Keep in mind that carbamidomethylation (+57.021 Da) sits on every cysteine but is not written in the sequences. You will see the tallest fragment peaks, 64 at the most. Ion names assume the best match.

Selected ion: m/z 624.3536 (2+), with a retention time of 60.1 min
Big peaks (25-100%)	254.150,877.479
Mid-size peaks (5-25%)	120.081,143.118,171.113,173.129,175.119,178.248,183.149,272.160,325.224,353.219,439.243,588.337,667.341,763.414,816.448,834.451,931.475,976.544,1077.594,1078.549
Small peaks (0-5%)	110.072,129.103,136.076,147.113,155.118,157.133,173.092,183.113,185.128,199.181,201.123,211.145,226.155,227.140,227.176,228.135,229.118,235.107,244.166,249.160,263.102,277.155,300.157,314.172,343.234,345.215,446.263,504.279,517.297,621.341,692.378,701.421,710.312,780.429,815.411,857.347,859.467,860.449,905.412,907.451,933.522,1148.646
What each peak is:
m/z 175.119: y1
m/z 504.279: y4
m/z 667.341: y5
m/z 780.429: y6
m/z 877.479: y7
m/z 439.243: y7(2+)
m/z 976.544: y8
m/z 1077.594: y9
m/z 171.113: b2
m/z 272.160: b3
m/z 859.467: y7-18
m/z 860.449: y7-17
m/z 254.150: b3-18
m/z 353.219: b4-18
m/z 143.118: a2
m/z 244.166: a3
m/z 173.092: AT internal
m/z 173.129: TV-28 internal
m/z 183.113: TV-18 internal
m/z 183.149: PL-28 internal
m/z 201.123: TV internal
m/z 211.145: PL internal
m/z 229.118: ID internal
m/z 249.160: LY-28 internal
m/z 277.155: LY internal
m/z 588.337: PLYTI internal
m/z 136.076: immonium Y
Putative IDs:
#1 VATVPLYTIDR (99%)
Elemental formula: C57H94N14O17
Intensity explained: 67%
Backbone bonds with an ion: 7 of 10
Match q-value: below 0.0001
Observed mass: 1246.693 Da
Order taken from the database: V1-A2, T8-D10

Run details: The sample originates from Moorella thermoacetica ATCC 39073. Sample details: strain: ATCC 39073. The proteins were cleaved with trypsin. Spectra from Orbitrap Fusion Lumos, fragmentation method HCD.